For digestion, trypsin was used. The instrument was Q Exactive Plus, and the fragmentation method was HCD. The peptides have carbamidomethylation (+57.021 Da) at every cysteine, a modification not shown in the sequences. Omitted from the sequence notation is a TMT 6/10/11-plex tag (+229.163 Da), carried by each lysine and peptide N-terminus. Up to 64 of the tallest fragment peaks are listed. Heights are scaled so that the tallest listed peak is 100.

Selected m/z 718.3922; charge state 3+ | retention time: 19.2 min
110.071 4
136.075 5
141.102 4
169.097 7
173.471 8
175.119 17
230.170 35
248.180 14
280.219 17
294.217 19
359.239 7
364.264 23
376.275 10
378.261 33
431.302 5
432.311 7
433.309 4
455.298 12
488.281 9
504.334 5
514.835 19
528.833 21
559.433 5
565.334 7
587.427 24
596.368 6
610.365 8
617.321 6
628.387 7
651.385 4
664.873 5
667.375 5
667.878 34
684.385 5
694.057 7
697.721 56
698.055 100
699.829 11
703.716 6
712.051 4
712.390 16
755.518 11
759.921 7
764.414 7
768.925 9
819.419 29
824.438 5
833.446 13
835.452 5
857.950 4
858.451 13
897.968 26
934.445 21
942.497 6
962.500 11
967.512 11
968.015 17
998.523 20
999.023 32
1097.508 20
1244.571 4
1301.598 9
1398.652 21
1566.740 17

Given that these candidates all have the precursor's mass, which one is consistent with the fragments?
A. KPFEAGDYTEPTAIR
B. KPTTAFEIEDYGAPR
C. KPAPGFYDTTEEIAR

The peptide is KPAPGFYDTTEEIAR (C). Count the b and y ions that match: 6 for A, 4 for B and 23 for C.

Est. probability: 99%
Fragment annotation: 136.08: imm. Y, 141.10: int PA-CO, 169.10: int PA, 175.12: y1+, 230.17: cleaved tag, 294.22: b1++, 359.24: y3+, 378.26: b3++, 455.30: b5++, 488.28: y4+, 528.83: b6++, 559.43: a1+, 587.43: b1+, 610.37: b7++, 617.32: y5+, 667.88: b8++, 699.83: y12++, 712.39: parent-H2O+++, 755.52: b3+, 759.92: b10-H2O++, 768.93: b10++, 819.42: y7+, 824.44: b11-H2O++, 833.45: b11++, 897.97: b12++, 934.45: y8+, 1097.51: y9+, 1244.57: y10+, 1301.60: y11+, 1398.65: y12+, 1566.74: y14+